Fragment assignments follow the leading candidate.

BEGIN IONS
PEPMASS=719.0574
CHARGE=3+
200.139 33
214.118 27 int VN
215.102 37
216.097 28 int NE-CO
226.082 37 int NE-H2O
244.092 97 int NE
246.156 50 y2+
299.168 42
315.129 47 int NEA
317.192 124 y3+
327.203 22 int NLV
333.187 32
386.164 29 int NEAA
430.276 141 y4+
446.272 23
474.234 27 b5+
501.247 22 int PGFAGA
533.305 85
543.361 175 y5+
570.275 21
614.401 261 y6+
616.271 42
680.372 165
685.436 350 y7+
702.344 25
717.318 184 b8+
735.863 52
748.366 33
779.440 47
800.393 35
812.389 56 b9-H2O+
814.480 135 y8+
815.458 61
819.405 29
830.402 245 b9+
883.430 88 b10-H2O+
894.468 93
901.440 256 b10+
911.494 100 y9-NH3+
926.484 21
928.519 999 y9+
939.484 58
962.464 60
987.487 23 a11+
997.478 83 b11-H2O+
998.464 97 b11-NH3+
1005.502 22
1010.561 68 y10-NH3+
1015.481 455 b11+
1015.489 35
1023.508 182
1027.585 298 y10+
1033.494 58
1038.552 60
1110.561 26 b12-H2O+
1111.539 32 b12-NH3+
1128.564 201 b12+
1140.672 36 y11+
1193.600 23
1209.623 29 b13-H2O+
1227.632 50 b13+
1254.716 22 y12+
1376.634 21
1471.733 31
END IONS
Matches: {"TPGFAGADLANLVNEAALLAAR": 0.99}
Precursor mass error: +3.3 ppm; Share of listed intensity explained: 78%; Source protein: ATP-dependent zinc metalloprotease FtsH (ftsH4, A0ABT6F0N9); Protein positions: 373-394; Residues whose order the peaks leave open: T1-A5, G6-D8, A21-R22

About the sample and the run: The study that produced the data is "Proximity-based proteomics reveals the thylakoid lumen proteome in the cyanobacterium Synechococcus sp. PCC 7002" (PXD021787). Organisms in this study: Synechococcus sp. and Picosynechococcus sp. PCC 7002. Experimental condition: strain: PCC 7002; material: cells; medium: A+ medium, 37 °C, continuous light; treatment: biotin-phenol 2.5 mM 30 min then H2O2 10 mM 1 min (APEX2 labelling); extract: streptavidin enrichment of biotinylated proteins, on-bead trypsin digest. The protease used was trypsin. The mass spectrometer was Q Exactive HF-X. Charge deconvolution was applied to those fragments whose charge was readable.